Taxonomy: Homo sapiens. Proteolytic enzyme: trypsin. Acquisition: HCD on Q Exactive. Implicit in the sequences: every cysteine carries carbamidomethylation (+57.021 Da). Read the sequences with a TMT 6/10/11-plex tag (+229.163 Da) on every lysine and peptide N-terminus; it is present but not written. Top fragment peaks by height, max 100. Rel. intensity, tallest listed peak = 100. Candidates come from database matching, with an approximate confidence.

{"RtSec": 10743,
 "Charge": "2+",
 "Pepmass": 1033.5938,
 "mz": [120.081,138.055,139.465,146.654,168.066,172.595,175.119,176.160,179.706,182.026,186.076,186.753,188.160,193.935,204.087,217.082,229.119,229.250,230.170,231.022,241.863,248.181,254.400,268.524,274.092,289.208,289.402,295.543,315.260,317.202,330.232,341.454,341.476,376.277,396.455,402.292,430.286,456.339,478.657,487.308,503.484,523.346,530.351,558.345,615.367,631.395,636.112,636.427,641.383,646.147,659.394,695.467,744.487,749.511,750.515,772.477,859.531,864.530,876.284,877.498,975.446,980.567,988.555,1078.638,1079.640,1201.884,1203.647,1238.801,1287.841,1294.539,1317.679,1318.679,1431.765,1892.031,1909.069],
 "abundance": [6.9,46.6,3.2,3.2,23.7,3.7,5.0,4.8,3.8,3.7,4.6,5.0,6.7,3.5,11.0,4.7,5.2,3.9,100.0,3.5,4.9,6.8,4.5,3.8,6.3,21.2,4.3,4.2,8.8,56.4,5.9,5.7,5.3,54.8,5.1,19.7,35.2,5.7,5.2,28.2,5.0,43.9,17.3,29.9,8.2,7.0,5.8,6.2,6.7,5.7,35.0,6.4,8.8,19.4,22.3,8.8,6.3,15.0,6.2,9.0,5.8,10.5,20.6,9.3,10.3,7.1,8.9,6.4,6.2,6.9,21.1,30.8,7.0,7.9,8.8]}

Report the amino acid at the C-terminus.
Lysine, i.e. K.

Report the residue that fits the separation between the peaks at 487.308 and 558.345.
The observed gap, 71.037, agrees with the residue mass of alanine (A), 71.037.

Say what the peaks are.
imm. F at 120.081; TD internal at 217.082; DL internal at 229.119; whole tag at 230.170; a1 at 289.208; b1 at 317.202; y1 at 376.277; a2 at 402.292; b2 at 430.286; b3 at 487.308; y2 at 523.346; a4 at 530.351; b4 at 558.345; a5 at 631.395; y3 at 636.427; b5-H2O at 641.383; b5 at 659.394; a6 at 744.487; y4 at 749.511; b6 at 772.477; y5 at 864.530; b8 at 988.555; y7 at 1078.638; y7 M+1 at 1079.640; b11 at 1317.679; b11 M+1 at 1318.679

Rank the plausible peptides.
#1 SIGATLTDVDDLIFK - 0.99

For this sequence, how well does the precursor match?
Compared with the calculated m/z (1033.5929), the error amounts to +0.9 ppm.

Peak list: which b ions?
b1, b2, b3, b4, b5, b6, b8 and b11.

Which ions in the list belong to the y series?
y1, y2, y3, y4, y5 and y7.